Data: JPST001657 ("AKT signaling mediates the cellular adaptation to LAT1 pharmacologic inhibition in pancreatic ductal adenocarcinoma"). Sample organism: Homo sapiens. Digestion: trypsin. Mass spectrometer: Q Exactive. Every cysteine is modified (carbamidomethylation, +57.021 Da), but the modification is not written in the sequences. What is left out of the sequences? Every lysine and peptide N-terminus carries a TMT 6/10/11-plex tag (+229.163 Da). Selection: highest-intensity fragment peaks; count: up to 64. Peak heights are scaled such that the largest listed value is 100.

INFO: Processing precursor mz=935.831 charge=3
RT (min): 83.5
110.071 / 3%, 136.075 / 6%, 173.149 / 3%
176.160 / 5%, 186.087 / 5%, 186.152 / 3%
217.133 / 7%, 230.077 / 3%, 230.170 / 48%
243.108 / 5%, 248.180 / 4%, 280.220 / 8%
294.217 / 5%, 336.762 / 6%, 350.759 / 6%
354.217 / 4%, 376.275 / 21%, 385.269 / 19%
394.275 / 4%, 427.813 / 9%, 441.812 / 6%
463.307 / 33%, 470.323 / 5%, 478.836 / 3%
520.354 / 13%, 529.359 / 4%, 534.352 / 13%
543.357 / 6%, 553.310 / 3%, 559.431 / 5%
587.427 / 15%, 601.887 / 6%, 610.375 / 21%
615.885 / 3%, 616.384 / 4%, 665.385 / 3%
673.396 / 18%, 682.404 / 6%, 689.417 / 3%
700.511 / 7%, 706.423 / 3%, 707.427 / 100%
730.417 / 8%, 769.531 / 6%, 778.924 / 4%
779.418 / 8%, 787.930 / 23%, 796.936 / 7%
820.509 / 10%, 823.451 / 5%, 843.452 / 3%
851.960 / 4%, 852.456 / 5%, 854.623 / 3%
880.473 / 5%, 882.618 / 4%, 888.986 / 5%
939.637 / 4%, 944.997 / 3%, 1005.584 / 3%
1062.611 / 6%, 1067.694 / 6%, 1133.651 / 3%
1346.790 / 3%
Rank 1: KLS[Phospho]LGQYDNDAGGQLPFSK - almost certain, 99%
Formula: C114[13C]12H201N27[15N]3O39P | Theoretical neutral mass: 2804.4718 Da | Share of listed intensity explained: 77% | Cleavages seen: 10 of 18 | From protein: Tensin-3 (TNS3, Q68CZ2) | Residues: 774-792 | Protein's organism: Homo sapiens | Precursor neutral mass: 2804.471 Da
Peak labels: {"y(1)": 376.275, "y(2)": 463.307, "y(3)": 610.375, "y(4)": 707.427, "y(4)^2": 354.217, "y(5)": 820.509, "y(7)": 1005.584, "y(8)": 1062.611, "y(9)": 1133.651, "b(1)": 587.427, "b(1)^2": 294.217, "b(2)": 700.511, "b(2)^2": 350.759, "y(4)-H2O": 689.417, "b(3)-H3PO4": 769.531, "b(3)-H3PO4^2": 385.269, "b(4)-H3PO4": 882.618, "b(4)-H3PO4^2": 441.812, "b(5)-H3PO4": 939.637, "b(5)-H3PO4^2": 470.323, "b(6)-H3PO4": 1067.694, "b(6)-H3PO4^2": 534.352, "b(7)-H3PO4^2": 615.885, "b(8)-H3PO4^2": 673.396, "b(9)-H3PO4^2": 730.417, "b(10)-H3PO4^2": 787.930, "b(11)-H3PO4^2": 823.451, "b(12)-H3PO4^2": 851.960, "b(13)-H3PO4^2": 880.473, "a(1)": 559.431, "int. GQ": 186.087, "int. DN": 230.077, "int. GGQ": 243.108, "immonium Y": 136.075, "whole tag": 230.170, "b(7)-H3PO4^2+i": 616.384, "b(12)-H3PO4^2+i": 852.456}